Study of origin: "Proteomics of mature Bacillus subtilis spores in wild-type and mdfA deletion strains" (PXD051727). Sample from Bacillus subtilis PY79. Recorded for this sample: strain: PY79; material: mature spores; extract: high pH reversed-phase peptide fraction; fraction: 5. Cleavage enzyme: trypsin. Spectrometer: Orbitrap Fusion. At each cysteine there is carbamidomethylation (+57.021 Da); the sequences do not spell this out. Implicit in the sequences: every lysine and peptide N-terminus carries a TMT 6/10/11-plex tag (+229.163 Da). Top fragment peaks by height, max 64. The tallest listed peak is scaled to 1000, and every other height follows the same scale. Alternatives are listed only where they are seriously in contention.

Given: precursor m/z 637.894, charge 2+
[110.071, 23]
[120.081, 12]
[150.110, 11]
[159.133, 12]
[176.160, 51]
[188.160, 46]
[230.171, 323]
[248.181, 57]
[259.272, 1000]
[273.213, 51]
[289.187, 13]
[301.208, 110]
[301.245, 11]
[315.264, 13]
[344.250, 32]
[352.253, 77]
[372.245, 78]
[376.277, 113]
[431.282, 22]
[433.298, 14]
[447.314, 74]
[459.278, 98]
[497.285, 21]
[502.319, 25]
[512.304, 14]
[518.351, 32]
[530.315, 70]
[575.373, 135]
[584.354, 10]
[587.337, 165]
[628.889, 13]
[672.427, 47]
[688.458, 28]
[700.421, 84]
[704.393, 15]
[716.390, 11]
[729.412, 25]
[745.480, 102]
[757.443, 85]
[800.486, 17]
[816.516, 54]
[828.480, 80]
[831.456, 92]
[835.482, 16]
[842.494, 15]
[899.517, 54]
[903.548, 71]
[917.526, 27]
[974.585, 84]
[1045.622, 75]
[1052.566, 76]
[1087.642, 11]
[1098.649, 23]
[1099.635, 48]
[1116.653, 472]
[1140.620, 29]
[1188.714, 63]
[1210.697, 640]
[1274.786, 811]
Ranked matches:
- AASAGIGAAK 0.99
Molecular formula: C50[13C]8H101N13[15N]2O16
Calculated monoisotopic mass: 1273.7760 Da
Matched intensity: 49%
Backbone bonds with an ion: 9 of 9
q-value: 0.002
Protein: Sporulation-control protein spo0M (spo0M, P71088)
Observed mass: 1273.773 Da
Termini: one end was not made by the enzyme
Annotation:
[110.071, 23] = n/a
[120.081, 12] = n/a
[150.110, 11] = n/a
[159.133, 12] = n/a
[176.160, 51] = n/a
[188.160, 46] = n/a
[230.171, 323] = intact tag
[248.181, 57] = n/a
[259.272, 1000] = n/a
[273.213, 51] = a1
[289.187, 13] = n/a
[301.208, 110] = b1
[301.245, 11] = n/a
[315.264, 13] = n/a
[344.250, 32] = a2
[352.253, 77] = n/a
[372.245, 78] = b2
[376.277, 113] = y1
[431.282, 22] = a3
[433.298, 14] = n/a
[447.314, 74] = y2
[459.278, 98] = b3
[497.285, 21] = n/a
[502.319, 25] = a4
[512.304, 14] = b4-H2O
[518.351, 32] = y3
[530.315, 70] = b4
[575.373, 135] = y4
[584.354, 10] = n/a
[587.337, 165] = b5
[628.889, 13] = prec-H2O 2+
[672.427, 47] = a6
[688.458, 28] = y5
[700.421, 84] = b6
[704.393, 15] = n/a
[716.390, 11] = n/a
[729.412, 25] = n/a
[745.480, 102] = y6
[757.443, 85] = b7
[800.486, 17] = a8
[816.516, 54] = y7
[828.480, 80] = b8
[831.456, 92] = n/a
[835.482, 16] = n/a
[842.494, 15] = n/a
[899.517, 54] = b9
[903.548, 71] = y8
[917.526, 27] = n/a
[974.585, 84] = y9
[1045.622, 75] = n/a
[1052.566, 76] = n/a
[1087.642, 11] = n/a
[1098.649, 23] = n/a
[1099.635, 48] = n/a
[1116.653, 472] = n/a
[1140.620, 29] = n/a
[1188.714, 63] = n/a
[1210.697, 640] = n/a
[1274.786, 811] = prec